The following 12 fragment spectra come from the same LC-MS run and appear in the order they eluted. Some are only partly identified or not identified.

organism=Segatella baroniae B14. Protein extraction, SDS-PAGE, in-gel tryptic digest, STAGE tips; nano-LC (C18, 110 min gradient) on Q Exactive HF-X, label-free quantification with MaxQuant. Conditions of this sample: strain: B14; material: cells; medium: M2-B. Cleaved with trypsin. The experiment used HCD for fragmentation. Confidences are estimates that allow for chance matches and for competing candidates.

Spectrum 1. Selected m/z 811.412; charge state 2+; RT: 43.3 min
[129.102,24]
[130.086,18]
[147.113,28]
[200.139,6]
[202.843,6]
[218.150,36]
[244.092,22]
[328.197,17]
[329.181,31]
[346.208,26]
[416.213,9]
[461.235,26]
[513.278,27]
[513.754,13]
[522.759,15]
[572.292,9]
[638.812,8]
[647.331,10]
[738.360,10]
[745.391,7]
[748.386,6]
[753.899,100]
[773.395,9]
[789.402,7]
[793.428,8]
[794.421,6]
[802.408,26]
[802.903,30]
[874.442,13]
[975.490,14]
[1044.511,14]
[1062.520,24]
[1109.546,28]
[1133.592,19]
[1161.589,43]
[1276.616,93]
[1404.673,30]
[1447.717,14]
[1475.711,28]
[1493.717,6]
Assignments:
y1: 147.113
y2: 218.150
y3: 346.208
y4: 461.235
y6: 647.331
y7: 748.386
y10: 1109.546
y14^2: 753.899
b3: 244.092
b5: 513.278
b7: 773.395
b8: 874.442
b9: 975.490
b10: 1062.520
b11: 1161.589
b12: 1276.616
b12^2: 638.812
b13: 1404.673
b14: 1475.711
b14^2: 738.360
y1-18: 129.102
y1-17: 130.086
y2-18: 200.139
y3-18: 328.197
y3-17: 329.181
y8-18^2: 416.213
y14-17^2: 745.391
b10-18: 1044.511
b10-18^2: 522.759
b11-18^2: 572.292
a11: 1133.592
a14: 1447.717
precursor-18^2: 802.408
precursor-17^2: 802.903
Best candidate: DGALRPYTTSVDQAK
Confidence: 0.99
Other contenders: none
Taxon: Segatella baroniae
Observed mass: 1620.809 Da

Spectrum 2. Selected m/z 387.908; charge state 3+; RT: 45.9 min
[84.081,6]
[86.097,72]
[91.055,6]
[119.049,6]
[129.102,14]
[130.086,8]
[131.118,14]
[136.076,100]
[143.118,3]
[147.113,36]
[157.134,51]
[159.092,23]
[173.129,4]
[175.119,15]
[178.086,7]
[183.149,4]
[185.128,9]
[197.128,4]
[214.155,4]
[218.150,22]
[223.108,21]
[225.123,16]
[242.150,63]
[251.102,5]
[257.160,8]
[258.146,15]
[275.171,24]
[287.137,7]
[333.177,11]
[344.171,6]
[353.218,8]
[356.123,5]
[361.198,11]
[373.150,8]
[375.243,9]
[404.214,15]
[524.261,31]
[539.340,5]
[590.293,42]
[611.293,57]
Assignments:
y1: 175.119
y4: 539.340
y6^2: 375.243
b2-18: 225.123
imm(K-17): 84.081
imm(L/I): 86.097
Best candidate: EIGIPIVHKR
Confidence: 0.90
Other contenders: none
Taxon: Segatella baroniae
Observed mass: 1160.702 Da

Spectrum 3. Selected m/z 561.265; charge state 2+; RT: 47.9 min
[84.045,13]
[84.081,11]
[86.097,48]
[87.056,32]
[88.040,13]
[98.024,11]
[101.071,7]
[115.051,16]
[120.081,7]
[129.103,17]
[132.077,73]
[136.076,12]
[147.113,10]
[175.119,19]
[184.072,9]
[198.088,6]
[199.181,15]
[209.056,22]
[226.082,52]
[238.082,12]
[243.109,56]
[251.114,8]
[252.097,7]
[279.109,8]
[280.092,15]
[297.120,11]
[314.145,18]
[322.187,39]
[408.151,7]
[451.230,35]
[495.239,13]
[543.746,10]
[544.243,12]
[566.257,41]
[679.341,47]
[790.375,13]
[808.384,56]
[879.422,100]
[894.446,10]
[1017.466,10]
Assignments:
y1: 175.119
y2: 322.187
y3: 451.230
y4: 566.257
y5: 679.341
y6: 808.384
y7: 879.422
b2: 243.109
b3: 314.145
y6-18: 790.375
y8-18^2: 495.239
b2-17: 226.082
b3-17: 297.120
a1: 87.056
imm(E-18): 84.045
imm(L/I): 86.097
imm(D): 88.040
imm(Q): 101.071
imm(F): 120.081
Best candidate: NQAELDEFR
Confidence: 0.99
Other contenders: none
Taxon: Segatella baroniae
Observed mass: 1120.515 Da

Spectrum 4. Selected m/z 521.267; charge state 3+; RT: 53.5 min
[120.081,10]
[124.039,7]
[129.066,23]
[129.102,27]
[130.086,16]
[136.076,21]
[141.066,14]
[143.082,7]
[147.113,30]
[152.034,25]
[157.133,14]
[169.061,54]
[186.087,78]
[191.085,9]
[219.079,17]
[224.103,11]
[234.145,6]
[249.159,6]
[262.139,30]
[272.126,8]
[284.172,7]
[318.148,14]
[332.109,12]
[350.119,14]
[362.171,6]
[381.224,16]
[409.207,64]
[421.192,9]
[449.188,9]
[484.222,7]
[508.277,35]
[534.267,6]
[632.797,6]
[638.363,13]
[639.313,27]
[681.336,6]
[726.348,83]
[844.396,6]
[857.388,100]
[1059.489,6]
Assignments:
y1: 147.113
y2: 234.145
y10^2: 632.797
y1-18: 129.102
y1-17: 130.086
a2: 157.133
imm(F): 120.081
imm(Y): 136.076
Best candidate: ALIYNGKEFYESK
Confidence: 0.90
Other contenders: none
Taxon: Segatella baroniae
Observed mass: 1560.779 Da
Another precursor seems to contribute: GQMSMVFDK (2+), giving b2 186.087, y2 262.139, y3 409.207, y4 508.277, y5 639.313, y6 726.348, y7 857.388

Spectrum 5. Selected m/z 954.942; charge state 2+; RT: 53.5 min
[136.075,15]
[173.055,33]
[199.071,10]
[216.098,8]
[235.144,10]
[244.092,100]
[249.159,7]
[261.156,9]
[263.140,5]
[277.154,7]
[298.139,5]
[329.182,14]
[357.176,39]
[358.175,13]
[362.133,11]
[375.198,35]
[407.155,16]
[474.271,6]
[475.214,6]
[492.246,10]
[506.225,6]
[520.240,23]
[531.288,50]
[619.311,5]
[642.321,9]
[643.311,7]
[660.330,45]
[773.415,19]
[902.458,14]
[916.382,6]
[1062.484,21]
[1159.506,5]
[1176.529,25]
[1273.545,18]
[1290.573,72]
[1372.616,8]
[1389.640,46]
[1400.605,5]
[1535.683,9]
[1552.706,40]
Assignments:
y2: 261.156
y3: 375.198
y4: 474.271
y5: 531.288
y6: 660.330
y7: 773.415
y8: 902.458
y9: 1062.484
y10: 1176.529
y11: 1290.573
y12: 1389.640
y13: 1552.706
b2: 173.055
b3: 244.092
b4: 357.176
b5: 520.240
b6: 619.311
y3-17: 358.175
y6-18: 642.321
y10-17: 1159.506
y11-17: 1273.545
y12-17: 1372.616
y13-17: 1535.683
a3: 216.098
a4: 329.182
a5: 492.246
internal YV-28: 235.144
internal IY-28: 249.159
internal YV: 263.140
internal IY: 277.154
imm(Y): 136.075
Best candidate: DGAIYVNNC[+57.0215]EIEGVNNK
Confidence: 0.99
Other contenders: none
Taxon: Segatella baroniae
Observed mass: 1907.869 Da

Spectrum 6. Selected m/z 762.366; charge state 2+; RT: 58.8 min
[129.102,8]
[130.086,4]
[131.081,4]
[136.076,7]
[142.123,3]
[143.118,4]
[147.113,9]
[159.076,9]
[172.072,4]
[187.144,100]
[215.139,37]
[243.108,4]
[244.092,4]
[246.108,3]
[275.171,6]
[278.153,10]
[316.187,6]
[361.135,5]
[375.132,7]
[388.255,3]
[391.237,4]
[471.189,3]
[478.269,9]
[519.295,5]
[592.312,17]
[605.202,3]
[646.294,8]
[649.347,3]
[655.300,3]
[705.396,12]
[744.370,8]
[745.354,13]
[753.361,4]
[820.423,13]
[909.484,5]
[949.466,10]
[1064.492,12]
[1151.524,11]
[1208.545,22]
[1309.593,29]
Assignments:
y1: 147.113
y2: 278.153
y3: 391.237
y4: 478.269
y5: 592.312
y6: 705.396
y7: 820.423
y8: 949.466
y9: 1064.492
y10: 1151.524
y11: 1208.545
y12: 1309.593
y12^2: 655.300
b2: 215.139
b3: 316.187
y1-18: 129.102
y1-17: 130.086
y12-18^2: 646.294
a2: 187.144
precursor-18^2: 753.361
internal TG-28: 131.081
internal TG: 159.076
internal TGS: 246.108
internal TGSD: 361.135
Best candidate: TLTGSDEDINSLMK
Confidence: 0.99
Other contenders: none
Taxon: Segatella baroniae
Observed mass: 1522.717 Da

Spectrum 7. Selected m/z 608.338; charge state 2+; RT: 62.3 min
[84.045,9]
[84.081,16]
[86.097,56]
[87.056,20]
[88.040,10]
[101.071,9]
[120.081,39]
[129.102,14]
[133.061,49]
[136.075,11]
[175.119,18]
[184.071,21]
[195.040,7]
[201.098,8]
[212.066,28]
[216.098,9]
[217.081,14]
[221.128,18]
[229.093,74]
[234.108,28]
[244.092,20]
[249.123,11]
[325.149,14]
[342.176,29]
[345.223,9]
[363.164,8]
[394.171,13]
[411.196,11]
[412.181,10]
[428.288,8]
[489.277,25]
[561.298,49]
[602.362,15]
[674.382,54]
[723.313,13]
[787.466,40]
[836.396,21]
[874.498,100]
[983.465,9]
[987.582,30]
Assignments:
y1: 175.119
y3: 345.223
y5: 561.298
y6: 674.382
y7: 787.466
y8: 874.498
y9: 987.582
b2: 229.093
b3: 342.176
b2-17: 212.066
b3-17: 325.149
b4-18: 411.196
b4-17: 412.181
a1: 87.056
a2: 201.098
internal SE: 217.081
imm(E-18): 84.045
imm(L/I): 86.097
Best candidate: NNLSLISEVAR
Confidence: 0.99
Other contenders: none
Taxon: Segatella baroniae
Observed mass: 1214.661 Da

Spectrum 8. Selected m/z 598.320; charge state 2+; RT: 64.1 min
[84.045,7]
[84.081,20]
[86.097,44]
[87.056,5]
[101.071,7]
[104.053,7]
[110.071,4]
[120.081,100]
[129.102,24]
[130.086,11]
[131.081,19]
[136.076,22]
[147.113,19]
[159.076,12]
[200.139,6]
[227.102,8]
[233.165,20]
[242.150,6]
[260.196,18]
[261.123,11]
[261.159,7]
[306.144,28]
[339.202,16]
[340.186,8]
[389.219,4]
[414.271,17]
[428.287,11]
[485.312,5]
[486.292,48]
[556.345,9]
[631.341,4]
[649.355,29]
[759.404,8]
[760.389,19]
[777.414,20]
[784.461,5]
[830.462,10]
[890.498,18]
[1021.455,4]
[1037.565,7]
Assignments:
y1: 147.113
y2: 260.196
y4: 486.292
y5: 649.355
y6: 777.414
y7: 890.498
y8: 1037.565
b2: 159.076
b3: 306.144
y1-18: 129.102
y1-17: 130.086
y5-18: 631.341
y6-18: 759.404
y6-17: 760.389
a2: 131.081
internal PE: 227.102
internal FL-28: 233.165
internal LQ: 242.150
internal YP: 261.123
internal FL: 261.159
internal PEL: 340.186
internal FLQ: 389.219
imm(E-18): 84.045
imm(K-17): 84.081
imm(L/I): 86.097
imm(Q): 101.071
imm(F): 120.081
imm(Y): 136.076
Best candidate: SAFLQYPELK
Confidence: 0.99
Other contenders: none
Taxon: Segatella baroniae
Observed mass: 1194.625 Da

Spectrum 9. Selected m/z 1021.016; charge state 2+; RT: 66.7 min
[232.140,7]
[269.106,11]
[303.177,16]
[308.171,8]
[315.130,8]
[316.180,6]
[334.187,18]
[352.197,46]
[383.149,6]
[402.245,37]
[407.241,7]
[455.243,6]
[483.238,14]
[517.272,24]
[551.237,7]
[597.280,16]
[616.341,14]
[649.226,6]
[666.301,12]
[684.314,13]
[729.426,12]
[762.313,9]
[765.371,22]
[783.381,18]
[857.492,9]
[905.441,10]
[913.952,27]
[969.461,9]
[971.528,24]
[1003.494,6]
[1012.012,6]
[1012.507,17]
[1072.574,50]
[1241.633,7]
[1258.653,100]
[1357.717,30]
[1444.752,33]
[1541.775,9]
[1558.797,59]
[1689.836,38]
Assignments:
y2: 232.140
y3: 303.177
y4: 402.245
y5: 517.272
y6: 616.341
y7: 729.426
y9: 971.528
y10: 1072.574
y11: 1258.653
y12: 1357.717
y13: 1444.752
y14: 1558.797
y15: 1689.836
y16^2: 913.952
b3: 352.197
b4: 483.238
b5: 597.280
b6: 684.314
b7: 783.381
b8: 969.461
y11-17: 1241.633
y14-17: 1541.775
b3-18: 334.187
b6-18: 666.301
b7-18: 765.371
a4: 455.243
precursor-18^2: 1012.012
precursor-17^2: 1012.507
internal HM: 269.106
internal HMN: 383.149
Best candidate: LTHMNSVWTNQLVDVAGR
Confidence: 0.99
Other contenders: none
Taxon: Segatella baroniae
Observed mass: 2040.017 Da

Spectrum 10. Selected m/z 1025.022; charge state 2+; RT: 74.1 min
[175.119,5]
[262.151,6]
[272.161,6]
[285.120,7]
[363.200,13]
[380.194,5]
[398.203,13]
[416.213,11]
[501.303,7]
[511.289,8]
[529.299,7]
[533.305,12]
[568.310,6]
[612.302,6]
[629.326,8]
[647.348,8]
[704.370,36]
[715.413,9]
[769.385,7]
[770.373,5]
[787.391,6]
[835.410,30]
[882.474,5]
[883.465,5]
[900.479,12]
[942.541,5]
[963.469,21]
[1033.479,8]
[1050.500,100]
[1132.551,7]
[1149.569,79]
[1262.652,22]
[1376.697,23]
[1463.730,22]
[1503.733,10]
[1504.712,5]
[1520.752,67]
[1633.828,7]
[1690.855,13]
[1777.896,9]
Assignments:
y1: 175.119
y2: 262.151
y3: 363.200
y5: 533.305
y6: 647.348
y7: 704.370
y8: 835.410
y9: 963.469
y10: 1050.500
y11: 1149.569
y12: 1262.652
y13: 1376.697
y14: 1463.730
y15: 1520.752
y16: 1633.828
y17: 1690.855
y18: 1777.896
b3: 272.161
b5: 416.213
b6: 529.299
b9: 787.391
b10: 900.479
y10-17: 1033.479
y11-17: 1132.551
y15-17: 1503.733
b5-18: 398.203
b6-18: 511.289
b7-18: 568.310
b9-18: 769.385
b9-17: 770.373
b10-18: 882.474
a6: 501.303
Best candidate: SALSGLGSNIVSQMGNGLTSR
Confidence: 0.99
Other contenders: none
Taxon: Segatella baroniae
Observed mass: 2048.029 Da

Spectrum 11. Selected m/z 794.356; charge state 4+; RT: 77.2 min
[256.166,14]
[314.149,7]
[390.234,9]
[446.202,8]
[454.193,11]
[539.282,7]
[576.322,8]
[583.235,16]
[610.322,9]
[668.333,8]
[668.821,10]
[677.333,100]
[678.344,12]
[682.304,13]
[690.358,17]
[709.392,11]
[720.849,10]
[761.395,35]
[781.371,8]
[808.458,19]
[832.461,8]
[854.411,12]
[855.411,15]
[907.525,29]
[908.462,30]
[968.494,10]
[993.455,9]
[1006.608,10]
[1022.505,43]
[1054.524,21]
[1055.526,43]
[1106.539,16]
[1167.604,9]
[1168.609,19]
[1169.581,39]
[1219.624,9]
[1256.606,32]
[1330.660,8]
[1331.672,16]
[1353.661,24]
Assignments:
y7: 832.461
Best candidate: QTTDYSPSFQNNNNAYYGNYGWESILK
Confidence: 0.60
Other contenders: none
Observed mass: 3173.395 Da
Another precursor seems to contribute: GVVYISLADNMLYK (2+), giving b3 256.166, y7 854.411, y9 1054.524, y10 1167.604

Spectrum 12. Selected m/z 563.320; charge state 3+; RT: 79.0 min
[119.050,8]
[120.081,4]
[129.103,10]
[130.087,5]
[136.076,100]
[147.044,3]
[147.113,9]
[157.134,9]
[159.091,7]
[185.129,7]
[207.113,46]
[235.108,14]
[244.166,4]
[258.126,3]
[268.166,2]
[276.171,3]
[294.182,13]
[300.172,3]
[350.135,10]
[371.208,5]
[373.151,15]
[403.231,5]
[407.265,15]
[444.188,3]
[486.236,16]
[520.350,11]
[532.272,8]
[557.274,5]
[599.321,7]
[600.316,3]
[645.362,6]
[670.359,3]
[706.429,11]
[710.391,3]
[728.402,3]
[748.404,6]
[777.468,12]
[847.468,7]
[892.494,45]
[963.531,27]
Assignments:
y1: 147.113
y2: 244.166
y6: 748.404
y7: 847.468
b7: 728.402
y1-18: 129.103
y1-17: 130.087
b7-18: 710.391
imm(F): 120.081
Best candidate: LPIGLM[+15.9949]SIVDNFKPK
Confidence: 0.90
Other contenders: none
Taxon: Segatella baroniae
Observed mass: 1686.938 Da
Another precursor seems to contribute: YADAWLLFK (2+), giving b2 235.108, y2 294.182, b3 350.135, y3 407.265, y4 520.350, y5 706.429, y6 777.468, y7 892.494, y8 963.531